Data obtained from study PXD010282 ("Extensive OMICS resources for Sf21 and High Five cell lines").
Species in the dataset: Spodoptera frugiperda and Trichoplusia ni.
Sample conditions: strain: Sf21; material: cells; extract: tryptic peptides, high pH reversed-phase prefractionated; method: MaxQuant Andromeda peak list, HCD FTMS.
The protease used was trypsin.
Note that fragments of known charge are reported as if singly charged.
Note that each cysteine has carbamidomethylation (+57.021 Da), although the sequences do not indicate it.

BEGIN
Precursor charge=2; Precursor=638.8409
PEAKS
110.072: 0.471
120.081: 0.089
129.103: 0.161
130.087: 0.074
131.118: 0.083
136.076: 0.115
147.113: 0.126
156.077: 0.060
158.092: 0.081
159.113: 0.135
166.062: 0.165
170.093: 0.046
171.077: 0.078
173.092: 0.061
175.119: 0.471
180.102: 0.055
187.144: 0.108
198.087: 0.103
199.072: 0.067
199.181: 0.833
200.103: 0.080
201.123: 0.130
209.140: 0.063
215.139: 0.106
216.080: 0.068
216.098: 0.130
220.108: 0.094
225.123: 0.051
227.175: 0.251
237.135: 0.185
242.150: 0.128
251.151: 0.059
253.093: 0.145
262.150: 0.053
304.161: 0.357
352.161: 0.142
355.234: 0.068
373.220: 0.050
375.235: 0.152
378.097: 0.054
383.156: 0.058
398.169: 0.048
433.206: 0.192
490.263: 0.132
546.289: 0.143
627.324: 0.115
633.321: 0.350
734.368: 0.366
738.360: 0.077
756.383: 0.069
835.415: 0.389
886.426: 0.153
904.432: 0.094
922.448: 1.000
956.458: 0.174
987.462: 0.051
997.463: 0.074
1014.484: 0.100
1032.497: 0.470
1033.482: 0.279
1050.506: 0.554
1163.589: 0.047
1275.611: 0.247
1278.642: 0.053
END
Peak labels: y1-NH3 (158.092); y1 (175.119); internal QS-H2O (198.087); a2 (199.181); internal SI (201.123); internal QS (216.098); b2 (227.175); internal LQ (242.150); y2 (304.161); b3 (355.234); y3 (433.206); y4 (546.289); y5 (633.321); y6 (734.368); y7 (835.415); y8-H2O (904.432); y8 (922.448); y9-H2O (1032.497); y9-NH3 (1033.482); y9 (1050.506); y10 (1163.589)
Peptide: LLQSTTSIEER [99%]
Modified residues: none
Molecular formula: C53H93N15O21
Calculated monoisotopic mass: 1275.6670 Da
Precursor neutral mass: 1275.667 Da
Residues whose order the peaks leave open: none